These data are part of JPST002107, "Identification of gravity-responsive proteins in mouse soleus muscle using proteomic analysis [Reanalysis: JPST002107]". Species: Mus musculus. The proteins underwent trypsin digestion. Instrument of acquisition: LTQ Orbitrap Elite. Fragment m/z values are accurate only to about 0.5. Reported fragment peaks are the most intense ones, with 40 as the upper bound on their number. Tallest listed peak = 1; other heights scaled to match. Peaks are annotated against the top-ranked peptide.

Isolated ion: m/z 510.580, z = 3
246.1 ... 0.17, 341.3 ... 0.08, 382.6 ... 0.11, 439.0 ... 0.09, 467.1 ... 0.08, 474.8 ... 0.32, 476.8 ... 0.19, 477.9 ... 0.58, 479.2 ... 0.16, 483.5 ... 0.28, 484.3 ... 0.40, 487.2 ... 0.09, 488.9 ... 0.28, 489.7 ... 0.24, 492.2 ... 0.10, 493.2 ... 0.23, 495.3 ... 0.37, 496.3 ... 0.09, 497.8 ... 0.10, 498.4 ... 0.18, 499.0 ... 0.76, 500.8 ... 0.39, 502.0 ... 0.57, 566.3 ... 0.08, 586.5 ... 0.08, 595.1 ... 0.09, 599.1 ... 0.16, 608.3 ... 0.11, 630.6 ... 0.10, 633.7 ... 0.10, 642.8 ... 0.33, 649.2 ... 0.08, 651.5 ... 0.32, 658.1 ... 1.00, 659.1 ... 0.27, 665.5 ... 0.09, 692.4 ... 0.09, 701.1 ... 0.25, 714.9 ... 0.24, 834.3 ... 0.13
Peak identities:
341.3  b3
479.2  y4
495.3  b5
496.3  b5 M+1
595.1  y11^2+
608.3  y5
692.4  b13^2+ or y13-H2O^2+
ID: KVLGN[-17.0265]PSNEEM[+15.9949]NAK - 55%; or KVLGNPSN[-17.0265]EEM[+15.9949]NAK - 15%
The doubt is over which residue is modified.